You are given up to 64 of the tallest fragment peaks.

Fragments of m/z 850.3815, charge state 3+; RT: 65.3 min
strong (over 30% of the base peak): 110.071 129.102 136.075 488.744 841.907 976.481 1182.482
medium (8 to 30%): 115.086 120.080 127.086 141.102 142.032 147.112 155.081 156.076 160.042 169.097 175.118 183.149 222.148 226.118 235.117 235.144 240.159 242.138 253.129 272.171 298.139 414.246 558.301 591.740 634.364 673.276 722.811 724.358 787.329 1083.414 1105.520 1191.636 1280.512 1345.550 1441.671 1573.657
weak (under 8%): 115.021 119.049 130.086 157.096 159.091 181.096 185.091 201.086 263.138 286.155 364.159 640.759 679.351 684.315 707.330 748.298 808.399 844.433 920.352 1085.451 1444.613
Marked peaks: 156.076 -> y1; 253.129 -> y2; 679.351 -> y6; 808.399 -> y7; 976.481 -> y9; 488.744 -> y9 2+; 1105.520 -> y10; 748.298 -> b6; 920.352 -> b8; 1083.414 -> b9; 1182.482 -> b10; 591.740 -> b10 2+; 1345.550 -> b11; 673.276 -> b11 2+; 1444.613 -> b12; 722.811 -> b12 2+; 1573.657 -> b13; 787.329 -> b13 2+; 235.117 -> y2-H2O; 364.159 -> y3-NH3; 129.102 -> VG-CO internal; 141.102 -> PA-CO internal; 157.096 -> VG internal; 169.097 -> PA internal; 201.086 -> AE internal; 226.118 -> QP internal; 235.144 -> YV-CO internal; 263.138 -> YV internal; 298.139 -> EPA internal; 110.071 -> imm. H; 136.075 -> imm. Y
Proposed sequence: NSM[Oxidation]YHVGDYVYVEPAEANLQPH
Confidence: confident
Formula: C113H161N29O37S
Precursor error: -4.0 ppm
Organism: Homo sapiens
Peptide ends: one end was not made by the enzyme

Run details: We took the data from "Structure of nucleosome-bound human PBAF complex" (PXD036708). This sample is of Homo sapiens origin. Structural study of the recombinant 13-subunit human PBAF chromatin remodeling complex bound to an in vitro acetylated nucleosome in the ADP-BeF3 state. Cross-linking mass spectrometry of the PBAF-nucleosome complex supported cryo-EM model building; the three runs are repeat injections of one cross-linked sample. Sample details: strain: Expi293F; material: purified recombinant PBAF complex bound to acetylated nucleosome; treatment: DSS cross-linking with ADP-BeF3. Proteins were cut into peptides with trypsin. Measured on Q Exactive (HCD).